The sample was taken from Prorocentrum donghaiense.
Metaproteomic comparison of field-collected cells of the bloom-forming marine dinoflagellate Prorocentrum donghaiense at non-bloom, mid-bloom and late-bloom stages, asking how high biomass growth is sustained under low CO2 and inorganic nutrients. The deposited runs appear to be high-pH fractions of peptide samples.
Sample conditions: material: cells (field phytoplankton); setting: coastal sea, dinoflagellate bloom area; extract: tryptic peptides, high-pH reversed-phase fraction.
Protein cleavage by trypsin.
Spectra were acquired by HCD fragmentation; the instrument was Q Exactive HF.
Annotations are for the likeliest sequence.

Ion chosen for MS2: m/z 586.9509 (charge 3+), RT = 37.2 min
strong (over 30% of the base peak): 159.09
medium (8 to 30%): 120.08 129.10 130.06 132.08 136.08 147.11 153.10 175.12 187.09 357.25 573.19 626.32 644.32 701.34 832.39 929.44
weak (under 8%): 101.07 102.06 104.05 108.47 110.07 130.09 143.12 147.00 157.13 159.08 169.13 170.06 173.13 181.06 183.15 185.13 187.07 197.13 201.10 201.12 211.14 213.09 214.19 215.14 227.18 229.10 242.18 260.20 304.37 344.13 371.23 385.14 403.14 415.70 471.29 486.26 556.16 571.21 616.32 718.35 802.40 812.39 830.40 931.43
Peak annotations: 147.11: y1 +K, 260.20: y2 +L, 357.25: y3 +P, 471.29: y4 +N, 701.34: y6 +DD, 832.39: y7 +M, 929.44: y8 +P, 242.18: b2 +KI, 371.23: b3 +E, 486.26: b4 +D, 644.32: b6 +GT, 830.40: b7 +W, 415.70: b7^2+, 129.10: y1-18, 130.09: y1-17, 626.32: b6-18, 812.39: b7-18, 214.19: a2, 802.40: a7, 159.08: int GT, 183.15: int PL-28, 201.10: int PM-28, 211.14: int PL, 229.10: int PM, 403.14: int EDGT, 573.19: int PMDDN, 102.06: Imm-E, 104.05: Imm-M, 159.09: Imm-W
First choice: KIEDGTWPMDDNPLK
Confidence: 0.99
Mods: none; Chemical formula: C77H119N19O26S; Calculated mass: 1757.8294 Da; Mass error: +0.8 ppm; Intensity explained: 67%; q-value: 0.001; Observed mass: 1757.831 Da; Stretches of unproven order: K1-I2, G5-T6